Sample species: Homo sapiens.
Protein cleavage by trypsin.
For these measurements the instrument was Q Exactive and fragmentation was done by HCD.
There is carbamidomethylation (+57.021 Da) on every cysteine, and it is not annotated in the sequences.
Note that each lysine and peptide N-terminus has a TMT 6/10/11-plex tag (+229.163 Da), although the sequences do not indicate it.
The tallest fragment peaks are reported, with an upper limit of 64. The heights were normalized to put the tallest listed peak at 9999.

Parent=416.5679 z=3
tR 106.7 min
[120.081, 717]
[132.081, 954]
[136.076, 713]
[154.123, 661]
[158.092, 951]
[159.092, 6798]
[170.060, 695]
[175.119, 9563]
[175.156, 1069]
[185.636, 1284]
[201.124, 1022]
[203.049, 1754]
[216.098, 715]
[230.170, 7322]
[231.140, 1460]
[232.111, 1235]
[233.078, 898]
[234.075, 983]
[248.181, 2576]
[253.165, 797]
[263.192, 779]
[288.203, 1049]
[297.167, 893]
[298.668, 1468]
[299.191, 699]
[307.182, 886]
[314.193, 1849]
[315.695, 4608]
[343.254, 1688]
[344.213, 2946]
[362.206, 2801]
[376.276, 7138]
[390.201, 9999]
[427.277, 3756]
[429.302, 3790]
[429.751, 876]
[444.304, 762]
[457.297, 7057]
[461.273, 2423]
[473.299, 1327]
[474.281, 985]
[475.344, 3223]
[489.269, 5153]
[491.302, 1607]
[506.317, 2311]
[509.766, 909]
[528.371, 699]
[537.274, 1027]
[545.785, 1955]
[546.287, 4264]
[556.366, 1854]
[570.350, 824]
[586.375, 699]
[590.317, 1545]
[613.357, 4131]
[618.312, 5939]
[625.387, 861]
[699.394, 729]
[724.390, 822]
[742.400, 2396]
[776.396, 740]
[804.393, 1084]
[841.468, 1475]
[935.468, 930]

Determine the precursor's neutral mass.
1246.682 Da, i.e. (m/z − 1.00728) × 3.

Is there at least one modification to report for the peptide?
Modifications to report: none.

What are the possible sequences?
CVEWLRR
Assignment confidence: 99%
Also possible: none close

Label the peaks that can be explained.
158.092 is y1-NH3; 159.092 is immonium W; 175.119 is y1; 230.170 is intact tag; 307.182 is y4-NH3²⁺; 314.193 is y2-NH3; 315.695 is y4²⁺; 362.206 is a1; 390.201 is b1; 427.277 is y3-NH3; 429.751 is y6²⁺; 444.304 is y3; 461.273 is a2; 489.269 is b2; 590.317 is a3; 613.357 is y4-NH3; 618.312 is b3; 742.400 is y5-NH3; 776.396 is a4; 804.393 is b4; 841.468 is y6-NH3

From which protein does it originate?
HLA class I histocompatibility antigen, A alpha chain (HLA-A, P04439), residues 188 to 194 (shared; other genes: 2).

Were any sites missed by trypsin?
Missed cleavage count: 1; located after R6.

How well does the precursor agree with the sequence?
Calc. m/z 416.5675, error +0.9 ppm.

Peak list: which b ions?
b1, b2, b3 and b4.